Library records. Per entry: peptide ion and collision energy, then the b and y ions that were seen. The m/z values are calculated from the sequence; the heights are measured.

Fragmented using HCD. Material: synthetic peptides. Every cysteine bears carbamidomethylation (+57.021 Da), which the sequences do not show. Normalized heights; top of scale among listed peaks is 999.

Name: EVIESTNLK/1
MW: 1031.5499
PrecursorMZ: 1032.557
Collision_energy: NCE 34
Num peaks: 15
147.113 160 y1
229.118 779 b2
260.197 200 y2
342.202 500 b3
374.240 609 y3
471.245 440 b4
475.287 659 y4
558.277 160 b5
562.320 999 y5
659.325 60 b6
691.362 569 y6
773.368 160 b7
804.446 370 y7
886.452 250 b8
903.515 70 y8

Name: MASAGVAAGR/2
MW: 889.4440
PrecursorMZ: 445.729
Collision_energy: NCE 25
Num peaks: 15
203.085 410 b2
232.140 30 y2
290.117 130 b3
301.174 10 y7^2
303.178 70 y3
344.690 30 y8^2
361.154 30 b4
374.215 350 y4
418.175 20 b5
473.283 130 y5
517.244 20 b6
530.305 639 y6
601.342 280 y7
688.374 999 y8
759.411 300 y9

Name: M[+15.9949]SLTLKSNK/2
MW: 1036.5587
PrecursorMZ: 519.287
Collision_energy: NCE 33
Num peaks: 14
147.113 759 y1
235.075 719 b2
261.156 170 y2
345.711 80 y6^2
348.159 340 b3
348.188 240 y3
402.253 150 y7^2
445.769 90 y8^2
449.206 120 b4
476.283 340 y4
589.367 320 y5
690.414 999 y6
803.499 480 y7
890.531 280 y8

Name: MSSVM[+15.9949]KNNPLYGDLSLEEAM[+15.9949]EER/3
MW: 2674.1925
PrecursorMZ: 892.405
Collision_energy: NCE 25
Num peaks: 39
175.119 100 y1
304.162 120 y2
433.204 70 y3
454.702 130 b8^2
503.228 170 b9^2
552.216 80 b5
559.770 310 b10^2
580.240 220 y4
611.785 110 y10^2
641.302 260 b11^2
651.277 300 y5
669.813 90 b12^2
727.326 669 b13^2
779.341 240 y13^2
780.319 569 y6
783.868 360 b14^2
794.354 60 b7
827.384 220 b15^2
883.926 240 b16^2
884.409 220 y15^2
908.396 330 b8
909.362 919 y7
941.430 60 y16^2
948.448 60 b17^2
998.452 50 y17^2
1005.449 80 b9
1012.969 110 b18^2
1022.446 539 y8
1048.487 80 b19^2
1109.478 999 y9
1118.533 260 b10
1136.017 140 y19^2
1222.562 150 y10
1229.067 70 y21^2
1281.597 130 b11
1337.589 80 y11
1338.618 110 b12
1394.610 490 y12
1557.674 290 y13

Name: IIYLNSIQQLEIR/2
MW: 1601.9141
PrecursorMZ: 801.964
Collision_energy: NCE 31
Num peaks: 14
175.119 250 y1
227.175 919 b2
288.203 270 y2
390.239 420 b3
417.246 160 y3
503.323 40 b4
530.330 150 y4
658.388 260 y5
786.447 639 y6
899.531 290 y7
986.563 559 y8
1100.606 999 y9
1213.690 380 y10
1376.753 460 y11

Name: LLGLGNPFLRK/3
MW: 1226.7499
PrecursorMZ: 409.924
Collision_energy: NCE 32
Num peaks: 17
147.113 30 y1
227.175 110 b2
284.197 40 b3
303.214 70 y2
330.713 300 y5^2
387.735 50 y6^2
416.245 80 y7^2
416.298 130 y3
472.787 60 y8^2
501.298 200 y9^2
557.840 60 y10^2
563.366 150 y4
660.419 999 y5
774.462 100 y6
831.484 420 y7
944.568 20 y8
1001.589 50 y9

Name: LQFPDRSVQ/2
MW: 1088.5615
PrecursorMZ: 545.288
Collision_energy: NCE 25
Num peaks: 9
242.150 789 b2
351.182 80 y6^2
389.218 200 b3
424.717 250 y7^2
488.746 40 y8^2
489.278 60 y4
604.305 40 y5
701.358 949 y6
848.426 999 y7

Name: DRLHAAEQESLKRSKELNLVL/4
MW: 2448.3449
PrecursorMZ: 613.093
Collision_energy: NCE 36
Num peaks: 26
132.102 591 y1
231.170 265 y2
261.643 918 b4^2
272.135 122 b2
297.161 999 b5^2
332.680 571 b6^2
385.219 133 b3
397.201 479 b7^2
461.230 408 b8^2
512.274 173 b13^3
522.278 826 b4
525.752 275 b9^2
569.268 112 b10^2
583.983 102 b15^3
593.315 245 b5
626.998 61 b16^3
664.353 214 b6
664.692 489 b17^3
702.707 907 b18^3
740.401 948 b19^3
773.424 92 b20^3
793.395 326 b7
921.454 71 b8
939.993 122 b16^2
1050.496 61 b9
1053.556 122 b18^2

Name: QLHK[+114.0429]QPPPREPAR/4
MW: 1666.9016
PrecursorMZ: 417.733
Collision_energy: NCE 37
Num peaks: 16
175.119 300 y1
307.175 30 y8^3
311.177 30 b4^2
314.680 40 y5^2
343.209 200 y3
363.206 290 y6^2
379.209 100 b3
411.733 709 y7^2
460.259 999 y8^2
472.251 80 y4
476.260 40 y11^3
524.288 100 y9^2
645.357 70 y10^2
725.405 60 y6
822.458 40 y7
919.511 30 y8

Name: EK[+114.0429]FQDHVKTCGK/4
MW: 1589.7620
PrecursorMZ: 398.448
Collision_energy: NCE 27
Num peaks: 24
147.113 70 y1
204.134 130 y2
277.150 360 y7^3
297.157 549 y5^2
315.492 80 y8^3
346.692 180 y6^2
358.178 50 y9^3
364.165 180 y3
372.188 120 b2
407.201 500 y10^3
415.221 629 y7^2
463.219 360 b10^3
465.213 390 y4
472.735 659 y8^2
482.226 120 b11^3
487.914 130 y11^3
519.256 150 b3
536.764 400 y9^2
593.308 470 y5
610.298 999 y10^2
692.376 220 y6
694.325 30 b10^2
829.435 60 y7
944.462 80 y8

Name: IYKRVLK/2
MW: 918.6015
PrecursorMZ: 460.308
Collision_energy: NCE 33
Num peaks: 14
147.113 310 y1
260.197 60 y2
277.155 50 b2
322.234 40 y5^2
330.713 20 b5^2
359.265 30 y3
387.255 40 b6^2
403.766 340 y6^2
515.366 300 y4
561.351 100 b4
643.461 879 y5
660.419 230 b5
773.503 160 b6
806.525 999 y6

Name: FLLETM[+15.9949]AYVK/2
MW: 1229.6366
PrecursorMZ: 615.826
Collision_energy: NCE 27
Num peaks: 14
147.113 50 y1
246.181 40 y2
261.160 609 b2
374.244 70 b3
409.245 40 y3
480.282 30 y4
485.749 160 y8^2
503.286 30 b4
542.291 40 y9^2
627.317 50 y5
728.365 300 y6
857.407 470 y7
970.491 999 y8
1083.575 70 y9